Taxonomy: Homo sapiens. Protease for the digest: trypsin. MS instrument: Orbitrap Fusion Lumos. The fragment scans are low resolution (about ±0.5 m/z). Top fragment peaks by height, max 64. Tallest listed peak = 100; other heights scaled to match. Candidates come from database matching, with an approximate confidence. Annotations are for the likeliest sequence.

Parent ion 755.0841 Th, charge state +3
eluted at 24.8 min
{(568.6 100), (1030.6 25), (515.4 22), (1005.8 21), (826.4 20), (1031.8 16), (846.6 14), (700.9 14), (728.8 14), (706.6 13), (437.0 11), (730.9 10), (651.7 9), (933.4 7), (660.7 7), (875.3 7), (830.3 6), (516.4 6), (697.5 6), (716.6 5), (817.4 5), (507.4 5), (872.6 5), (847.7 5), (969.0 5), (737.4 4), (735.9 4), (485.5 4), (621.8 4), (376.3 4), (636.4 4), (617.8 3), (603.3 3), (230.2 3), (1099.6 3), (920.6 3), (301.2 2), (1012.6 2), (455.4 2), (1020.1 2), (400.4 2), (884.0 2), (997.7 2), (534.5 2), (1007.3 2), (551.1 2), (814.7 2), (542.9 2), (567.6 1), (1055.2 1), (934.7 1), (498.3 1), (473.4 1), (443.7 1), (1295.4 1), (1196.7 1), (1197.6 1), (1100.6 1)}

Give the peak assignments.
b7-H3PO4(2+) 568.6
y7 1030.6
b3 515.4
y11-H3PO4(2+) 826.4
y7+i 1031.8
y5 846.6
b4(2+) 437.0
y13-H3PO4(2+) 933.4
b9-H3PO4(2+) 660.7
b12-H3PO4(2+) 830.3
b3+i 516.4
y2 507.4
b4 872.6
y5+i 847.7
b5(2+) 485.5
y1 376.3
y3 636.4
y8-H3PO4 1099.6
b1 301.2
y7-H2O 1012.6
b2 400.4
y9-H3PO4 1196.7
y8-H3PO4+i 1100.6

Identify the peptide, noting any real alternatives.
[TMT6plex]-AVDK[TMT6plex]PPS[Phospho]PSPIEMK[TMT6plex]
Match confidence: 0.95
Alternatives: [TMT6plex]-AVDK[TMT6plex]PPSPS[Phospho]PIEMK[TMT6plex], 0.05

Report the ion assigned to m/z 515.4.
At m/z 515.4: b3, corresponding to the first 3 residues (AVD), charge 1+.

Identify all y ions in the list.
y1, y2, y3, y5 and y7.

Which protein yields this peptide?
BCL11 transcription factor A (BCL11A, Q9H165), residues 80 to 93.

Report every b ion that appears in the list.
b1, b2, b3, b4 and b5.